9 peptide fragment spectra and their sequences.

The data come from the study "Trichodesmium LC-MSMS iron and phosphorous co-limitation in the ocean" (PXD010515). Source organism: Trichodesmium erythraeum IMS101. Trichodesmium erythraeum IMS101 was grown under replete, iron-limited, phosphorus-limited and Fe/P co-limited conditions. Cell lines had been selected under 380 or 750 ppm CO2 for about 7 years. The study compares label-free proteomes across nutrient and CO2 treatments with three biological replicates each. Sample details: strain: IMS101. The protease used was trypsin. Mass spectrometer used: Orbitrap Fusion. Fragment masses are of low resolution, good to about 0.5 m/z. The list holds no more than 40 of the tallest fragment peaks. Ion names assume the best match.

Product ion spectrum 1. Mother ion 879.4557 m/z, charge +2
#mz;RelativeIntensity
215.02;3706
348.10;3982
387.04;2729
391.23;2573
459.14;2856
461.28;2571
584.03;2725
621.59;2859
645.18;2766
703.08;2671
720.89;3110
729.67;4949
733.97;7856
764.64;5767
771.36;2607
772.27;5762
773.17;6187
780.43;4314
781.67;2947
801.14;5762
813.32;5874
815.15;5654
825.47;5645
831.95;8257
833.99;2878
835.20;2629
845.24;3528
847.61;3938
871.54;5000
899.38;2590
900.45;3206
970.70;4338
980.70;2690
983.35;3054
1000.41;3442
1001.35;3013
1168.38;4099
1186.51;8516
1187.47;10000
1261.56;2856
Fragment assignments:
215.02  a2
459.14  b4
771.36  y6
899.38  y7
1000.41  y8
1186.51  y10
Proposed peptides:
1) LESELGETQQQINIR 90%
Observed mass: 1756.897 Da

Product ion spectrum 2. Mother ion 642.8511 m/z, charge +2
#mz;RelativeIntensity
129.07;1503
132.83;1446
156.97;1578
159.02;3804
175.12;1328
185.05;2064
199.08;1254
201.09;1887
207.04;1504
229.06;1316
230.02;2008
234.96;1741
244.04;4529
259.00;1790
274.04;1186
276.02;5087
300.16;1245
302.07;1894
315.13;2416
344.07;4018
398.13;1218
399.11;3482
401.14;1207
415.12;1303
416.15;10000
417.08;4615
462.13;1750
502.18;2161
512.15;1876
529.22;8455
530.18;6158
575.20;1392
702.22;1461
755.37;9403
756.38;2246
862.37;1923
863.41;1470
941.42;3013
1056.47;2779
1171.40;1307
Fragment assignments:
156.97  y1-H2O
159.02  W immonium
175.12  y1
201.09  a2
229.06  b2
302.07  y3-NH3
344.07  b3
398.13  y4-H2O
399.11  y4-NH3
416.15  y4
502.18  a4
512.15  b4-H2O
529.22  y5
755.37  y7
941.42  y8
1056.47  y9
1171.40  y10
Proposed peptides:
1) IDDWLLLPSGR 99%
Observed mass: 1283.688 Da

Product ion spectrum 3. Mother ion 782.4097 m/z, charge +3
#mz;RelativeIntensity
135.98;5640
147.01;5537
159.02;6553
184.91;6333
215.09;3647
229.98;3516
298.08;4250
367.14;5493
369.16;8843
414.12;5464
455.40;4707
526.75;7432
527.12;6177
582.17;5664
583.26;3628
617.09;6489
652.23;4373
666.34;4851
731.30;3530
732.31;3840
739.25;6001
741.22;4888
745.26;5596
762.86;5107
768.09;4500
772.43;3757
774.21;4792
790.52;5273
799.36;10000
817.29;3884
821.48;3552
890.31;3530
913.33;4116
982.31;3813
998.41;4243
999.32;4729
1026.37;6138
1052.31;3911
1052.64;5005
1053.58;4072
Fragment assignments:
135.98  Y immonium
147.01  y1
159.02  W immonium
298.08  b3
369.16  b4
652.23  y6
739.25  y7
Proposed peptides:
1) IAIALPGVITDGGWNQSGYEGVK 90%
Observed mass: 2344.207 Da

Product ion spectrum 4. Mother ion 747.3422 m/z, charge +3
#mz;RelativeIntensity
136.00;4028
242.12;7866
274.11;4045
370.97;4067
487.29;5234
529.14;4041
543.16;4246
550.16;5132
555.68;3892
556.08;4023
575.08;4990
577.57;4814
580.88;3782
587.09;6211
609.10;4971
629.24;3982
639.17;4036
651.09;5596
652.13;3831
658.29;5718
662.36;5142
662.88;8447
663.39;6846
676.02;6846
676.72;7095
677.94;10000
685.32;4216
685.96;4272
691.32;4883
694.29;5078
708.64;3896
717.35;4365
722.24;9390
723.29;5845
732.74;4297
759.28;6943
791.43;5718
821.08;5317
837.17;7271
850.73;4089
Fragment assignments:
136.00  Y immonium
242.12  b2
274.11  y2
550.16  y4
580.88  b11²⁺
651.09  y5
662.36  y11²⁺
722.24  y6
Proposed peptides:
1) IQLGSAYPSQDDNEATM(+15.99)EVR 90%
Observed mass: 2239.005 Da

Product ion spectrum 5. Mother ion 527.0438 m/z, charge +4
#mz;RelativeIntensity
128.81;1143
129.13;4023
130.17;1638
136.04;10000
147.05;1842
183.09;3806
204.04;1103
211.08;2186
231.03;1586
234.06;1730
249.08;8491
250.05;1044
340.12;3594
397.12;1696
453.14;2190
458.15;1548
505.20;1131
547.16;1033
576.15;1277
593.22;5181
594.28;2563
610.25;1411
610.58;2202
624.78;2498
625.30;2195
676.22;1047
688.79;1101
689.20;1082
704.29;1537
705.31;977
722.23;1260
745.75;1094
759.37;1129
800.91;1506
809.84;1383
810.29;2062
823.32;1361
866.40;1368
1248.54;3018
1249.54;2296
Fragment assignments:
129.13  y1-H2O
136.04  Y immonium
147.05  y1
234.06  y2
249.08  a2
397.12  y3
505.20  b13³⁺
576.15  y10²⁺ or y5-NH3
593.22  y5
594.28  y5 isotope
610.58  y16³⁺
624.78  y11²⁺
688.79  y12²⁺
704.29  y6-H2O
722.23  y6
745.75  y13²⁺
800.91  y14-H2O²⁺
810.29  y14²⁺
866.40  y15²⁺
1248.54  y11
1249.54  y11 isotope
Proposed peptides:
1) YIPLEIKPTEAKEPVYSK 99%
Observed mass: 2104.146 Da

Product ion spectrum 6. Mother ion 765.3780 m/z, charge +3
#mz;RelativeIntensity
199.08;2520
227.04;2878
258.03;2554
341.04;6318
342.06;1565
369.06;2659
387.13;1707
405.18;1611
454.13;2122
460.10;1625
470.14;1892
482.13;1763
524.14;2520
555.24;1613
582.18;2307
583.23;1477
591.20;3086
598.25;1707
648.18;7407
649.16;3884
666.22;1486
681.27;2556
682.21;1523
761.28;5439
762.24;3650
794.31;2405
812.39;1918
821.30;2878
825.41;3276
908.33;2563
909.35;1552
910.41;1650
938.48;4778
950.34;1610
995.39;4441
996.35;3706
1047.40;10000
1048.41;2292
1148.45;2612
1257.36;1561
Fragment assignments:
258.03  y2-H2O
369.06  b4-NH3
387.13  y3-H2O
405.18  y3
482.13  b5-NH3
591.20  y5
598.25  b6
648.18  y6
649.16  y6 isotope
681.27  b7-H2O
761.28  y7
794.31  b8-H2O
812.39  b8
908.33  y8
995.39  y9
Proposed peptides:
1) QGAELVTLPENFSFLGGEEEK 90%
Observed mass: 2293.112 Da

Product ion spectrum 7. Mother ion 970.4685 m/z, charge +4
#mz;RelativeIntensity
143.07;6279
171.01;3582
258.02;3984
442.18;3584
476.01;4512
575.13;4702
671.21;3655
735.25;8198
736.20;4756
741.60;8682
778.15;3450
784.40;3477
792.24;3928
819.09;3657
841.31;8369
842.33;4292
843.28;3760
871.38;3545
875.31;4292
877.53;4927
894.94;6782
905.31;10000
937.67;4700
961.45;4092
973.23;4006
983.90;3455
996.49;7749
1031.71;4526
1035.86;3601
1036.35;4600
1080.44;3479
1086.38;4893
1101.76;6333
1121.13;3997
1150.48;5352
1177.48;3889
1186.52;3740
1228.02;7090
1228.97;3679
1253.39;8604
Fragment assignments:
143.07  a2
171.01  b2
735.25  y6
736.20  y6 isotope
894.94  y25³⁺
905.31  y8
937.67  y26³⁺
1035.86  b20²⁺
1036.35  y9
1101.76  y20²⁺
1150.48  y10
1186.52  b23²⁺ or b34³⁺
Proposed peptides:
1) AVGFEDSDFTKPIIGVANAHSTITPC(+57.02)NMGINDLAM(+15.99)R 90%
Observed mass: 3877.845 Da

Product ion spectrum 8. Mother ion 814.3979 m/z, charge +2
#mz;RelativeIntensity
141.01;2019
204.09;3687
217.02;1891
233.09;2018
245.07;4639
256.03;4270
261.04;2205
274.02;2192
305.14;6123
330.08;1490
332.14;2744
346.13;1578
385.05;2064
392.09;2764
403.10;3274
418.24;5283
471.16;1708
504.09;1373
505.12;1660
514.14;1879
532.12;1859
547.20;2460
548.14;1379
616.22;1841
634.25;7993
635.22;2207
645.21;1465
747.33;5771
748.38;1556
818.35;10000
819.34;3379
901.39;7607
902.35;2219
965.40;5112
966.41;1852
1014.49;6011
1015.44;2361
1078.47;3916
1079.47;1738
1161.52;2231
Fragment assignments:
141.01  b2-H2O
204.09  y2
256.03  b3-H2O
274.02  b3
305.14  y3
385.05  b4-H2O
403.10  b4
418.24  y4
532.12  b5-H2O
547.20  y5
616.22  y6-H2O
634.25  y6
645.21  b6-H2O
747.33  y7
748.38  y7 isotope
818.35  y8
819.34  y8 isotope
965.40  y9
966.41  y9 isotope
1078.47  y10
1079.47  y10 isotope
Proposed peptides:
1) GTDEFLM(+15.99)ALSELTGK 99%
Observed mass: 1626.781 Da

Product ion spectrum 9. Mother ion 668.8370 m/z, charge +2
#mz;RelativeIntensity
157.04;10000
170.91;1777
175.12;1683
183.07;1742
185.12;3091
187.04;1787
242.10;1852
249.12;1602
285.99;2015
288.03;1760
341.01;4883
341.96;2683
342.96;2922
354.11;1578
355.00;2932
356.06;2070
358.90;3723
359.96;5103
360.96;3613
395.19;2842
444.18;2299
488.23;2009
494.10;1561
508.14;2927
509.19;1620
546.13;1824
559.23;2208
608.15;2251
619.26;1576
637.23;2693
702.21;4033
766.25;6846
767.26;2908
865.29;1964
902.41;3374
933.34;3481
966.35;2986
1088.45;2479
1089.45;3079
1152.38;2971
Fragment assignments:
157.04  a2
185.12  b2
242.10  b3
354.11  b4-NH3
395.19  y3
444.18  a5
508.14  y4
619.26  y5-H2O
637.23  y5
766.25  y6
767.26  y6 isotope
865.29  y7
966.35  y8
1089.45  b10
1152.38  y10
Proposed peptides:
1) ALGETVEEIM(+15.99)TK 99%
Observed mass: 1335.659 Da